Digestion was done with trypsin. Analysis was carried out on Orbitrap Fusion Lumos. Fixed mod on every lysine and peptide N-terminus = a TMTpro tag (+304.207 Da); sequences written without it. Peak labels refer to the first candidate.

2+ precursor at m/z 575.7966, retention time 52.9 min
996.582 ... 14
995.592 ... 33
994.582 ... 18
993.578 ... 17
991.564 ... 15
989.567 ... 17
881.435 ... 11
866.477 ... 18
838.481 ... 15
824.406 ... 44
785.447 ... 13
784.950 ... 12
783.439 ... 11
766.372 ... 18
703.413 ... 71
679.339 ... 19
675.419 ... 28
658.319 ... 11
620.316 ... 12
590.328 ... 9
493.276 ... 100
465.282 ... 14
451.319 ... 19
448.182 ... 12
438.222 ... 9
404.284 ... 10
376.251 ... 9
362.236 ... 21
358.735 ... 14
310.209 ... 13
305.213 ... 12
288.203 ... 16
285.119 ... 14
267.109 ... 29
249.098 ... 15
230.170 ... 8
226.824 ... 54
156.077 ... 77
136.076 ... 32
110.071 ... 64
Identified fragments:
m/z 156.077: y1
m/z 285.119: y2
m/z 448.182: y3
m/z 658.319: y5
m/z 362.236: b1
m/z 493.276: b2
m/z 590.328: b3
m/z 703.413: b4
m/z 866.477: b5
m/z 267.109: y2-H2O
m/z 465.282: a2
m/z 675.419: a4
m/z 838.481: a5
m/z 110.071: imm. H
m/z 136.076: imm. Y
m/z 305.213: tag ion
Match: GMPLYEH, 0.99
Elemental formula: C46[13C]7H80N10[15N]2O14S
Monoisotopic mass: 1149.5813 Da
Explained intensity: 56%
Cleavages seen: 6 of 6
Precursor neutral mass: 1149.579 Da
Termini: one end was not made by the enzyme